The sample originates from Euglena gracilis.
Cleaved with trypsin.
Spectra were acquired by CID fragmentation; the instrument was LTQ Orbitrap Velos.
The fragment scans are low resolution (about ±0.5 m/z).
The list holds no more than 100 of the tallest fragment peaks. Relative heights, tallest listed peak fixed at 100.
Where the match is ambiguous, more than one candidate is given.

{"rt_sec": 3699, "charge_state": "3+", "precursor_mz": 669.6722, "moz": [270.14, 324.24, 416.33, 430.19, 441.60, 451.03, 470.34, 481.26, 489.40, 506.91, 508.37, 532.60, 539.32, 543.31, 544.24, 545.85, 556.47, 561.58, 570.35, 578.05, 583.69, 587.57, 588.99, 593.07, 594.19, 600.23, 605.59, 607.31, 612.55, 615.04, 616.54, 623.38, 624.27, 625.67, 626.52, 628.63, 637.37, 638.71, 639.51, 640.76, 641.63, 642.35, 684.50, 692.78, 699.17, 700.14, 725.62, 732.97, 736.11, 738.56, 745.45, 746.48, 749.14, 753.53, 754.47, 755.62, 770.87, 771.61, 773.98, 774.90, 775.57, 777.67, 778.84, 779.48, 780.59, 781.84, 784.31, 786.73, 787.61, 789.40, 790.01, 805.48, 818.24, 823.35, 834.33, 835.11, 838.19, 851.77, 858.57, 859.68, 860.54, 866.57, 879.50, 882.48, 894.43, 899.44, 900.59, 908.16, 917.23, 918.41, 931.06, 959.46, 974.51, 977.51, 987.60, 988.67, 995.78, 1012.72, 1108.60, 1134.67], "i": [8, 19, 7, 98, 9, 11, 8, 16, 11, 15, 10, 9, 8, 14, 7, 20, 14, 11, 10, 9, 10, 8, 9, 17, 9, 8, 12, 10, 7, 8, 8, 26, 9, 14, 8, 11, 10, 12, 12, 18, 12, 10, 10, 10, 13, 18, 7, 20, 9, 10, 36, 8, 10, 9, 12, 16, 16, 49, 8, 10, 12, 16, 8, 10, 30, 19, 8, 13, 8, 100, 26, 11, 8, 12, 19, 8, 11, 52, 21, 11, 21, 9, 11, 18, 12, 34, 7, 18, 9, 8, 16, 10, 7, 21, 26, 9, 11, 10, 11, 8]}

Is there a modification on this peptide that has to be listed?
Yes. The peptide carries the following: carbamidomethylation on D5.

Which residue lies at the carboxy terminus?
K = lysine.

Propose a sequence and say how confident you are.
SSIYD(+57.02)SLATLQNNLPGEK (90%)

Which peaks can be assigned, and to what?
- b14(2+), 789.40
- y4, 430.19
- y7, 771.61
- y8, 899.44
- b5, 623.38
- y15(2+), 860.54
- b13(2+), 732.97
- y11(2+), 593.07
- b17(2+), 931.06
- y9(2+), 506.91
- y5, 543.31
- b7, 823.35
- b8, 894.43
- b15(2+), 838.19
- b10, 1108.60
- y9, 1012.72
- b5 iso1, 624.27
- y16(2+), 917.23
- b3-18, 270.14
- y8 iso1, 900.59

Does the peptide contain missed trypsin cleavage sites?
The peptide contains none.